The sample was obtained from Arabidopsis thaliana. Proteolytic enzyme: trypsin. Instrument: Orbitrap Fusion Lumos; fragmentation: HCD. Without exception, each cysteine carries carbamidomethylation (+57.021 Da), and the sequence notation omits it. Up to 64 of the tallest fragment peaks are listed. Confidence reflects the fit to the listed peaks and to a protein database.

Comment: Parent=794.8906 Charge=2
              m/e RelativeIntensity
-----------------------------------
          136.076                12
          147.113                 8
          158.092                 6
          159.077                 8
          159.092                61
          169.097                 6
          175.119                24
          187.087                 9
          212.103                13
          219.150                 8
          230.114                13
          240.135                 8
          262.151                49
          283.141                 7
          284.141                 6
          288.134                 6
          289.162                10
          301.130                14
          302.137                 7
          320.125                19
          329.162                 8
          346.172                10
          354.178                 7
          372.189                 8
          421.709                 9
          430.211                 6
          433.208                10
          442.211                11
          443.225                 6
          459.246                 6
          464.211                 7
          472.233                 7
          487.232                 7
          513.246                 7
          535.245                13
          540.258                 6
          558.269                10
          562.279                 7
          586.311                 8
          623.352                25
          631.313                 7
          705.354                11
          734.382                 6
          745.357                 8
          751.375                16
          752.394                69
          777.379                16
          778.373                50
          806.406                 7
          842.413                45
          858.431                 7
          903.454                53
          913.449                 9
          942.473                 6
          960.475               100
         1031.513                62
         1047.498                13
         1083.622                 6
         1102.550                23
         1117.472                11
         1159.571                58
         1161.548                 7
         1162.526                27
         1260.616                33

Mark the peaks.
158.092: y1-NH3, 159.077: int TG, 159.092: imm(W), 175.119: y1, 212.103: int TGA-H2O, 230.114: int TGA, 262.151: y2, 288.134: int WT, 329.162: b3, 430.211: b4, 443.225: y9-H2O++, 464.211: y4, 472.233: y10-NH3++, 487.232: b5, 535.245: y5, 540.258: b6-H2O, 558.269: b6, 705.354: y7, 806.406: y8, 903.454: y9, 942.473: y10-H2O, 960.475: y10, 1031.513: y11, 1102.550: y12, 1159.571: y13, 1260.616: y14

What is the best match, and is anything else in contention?
AAWTGAAGPTGLASDSR
Certainty: firm, 99%

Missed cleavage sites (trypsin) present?
No, none.

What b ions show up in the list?
b3, b4, b5 and b6.

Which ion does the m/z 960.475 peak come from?
It is y10 at m/z 960.475: the last 10 residues (GPTGLASDSR), charge 1+.